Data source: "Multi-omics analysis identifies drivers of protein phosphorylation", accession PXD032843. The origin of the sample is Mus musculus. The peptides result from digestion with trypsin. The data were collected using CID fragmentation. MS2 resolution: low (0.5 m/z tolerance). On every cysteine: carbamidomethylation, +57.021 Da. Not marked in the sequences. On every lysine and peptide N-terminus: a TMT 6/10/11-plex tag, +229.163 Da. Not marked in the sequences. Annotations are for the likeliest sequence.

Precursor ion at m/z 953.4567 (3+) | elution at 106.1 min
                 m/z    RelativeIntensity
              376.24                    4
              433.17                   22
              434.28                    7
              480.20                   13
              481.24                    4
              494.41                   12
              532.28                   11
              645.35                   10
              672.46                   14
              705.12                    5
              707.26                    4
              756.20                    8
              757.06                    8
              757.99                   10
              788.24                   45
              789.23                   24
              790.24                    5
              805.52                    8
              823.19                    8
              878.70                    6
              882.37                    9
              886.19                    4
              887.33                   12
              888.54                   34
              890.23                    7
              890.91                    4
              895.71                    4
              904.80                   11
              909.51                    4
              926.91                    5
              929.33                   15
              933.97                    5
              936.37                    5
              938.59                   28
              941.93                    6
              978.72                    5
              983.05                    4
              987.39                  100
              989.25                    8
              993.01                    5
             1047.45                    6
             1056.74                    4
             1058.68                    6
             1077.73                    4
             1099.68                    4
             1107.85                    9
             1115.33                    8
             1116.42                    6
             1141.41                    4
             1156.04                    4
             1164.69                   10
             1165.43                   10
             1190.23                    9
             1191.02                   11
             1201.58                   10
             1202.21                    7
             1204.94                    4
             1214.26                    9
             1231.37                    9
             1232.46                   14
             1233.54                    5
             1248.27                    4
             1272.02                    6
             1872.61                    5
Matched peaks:
mz,ion
376.24,y1
433.17,y2
434.28,y2 13C
480.20,b2
481.24,b2 13C
494.41,y7++
532.28,y3
645.35,y4
672.46,b10-H3PO4++
757.99,y12++
788.24,b5-H3PO4
789.23,b5-H3PO4 13C
805.52,b12-H2O++
886.19,b5
887.33,b14-H3PO4++
929.33,y15-H2O++
938.59,y15++
987.39,y7
993.01,b16-H3PO4++
1107.85,b17++
1115.33,b18-H3PO4++
1141.41,y18++
1164.69,b19-H3PO4++
1190.23,y19++
1231.37,y9
1272.02,y20++
Likeliest peptide: SYPQT[+79.9663]PPPS[+79.9663]PSVDEPNMLVGK, 75%; or SYPQTPPPS[+79.9663]PS[+79.9663]VDEPNMLVGK, 15%
These differ only in where the modification sits.
Protein: Vacuolar protein sorting 13D (Vps13d, B1ART2)
Organism: Mus musculus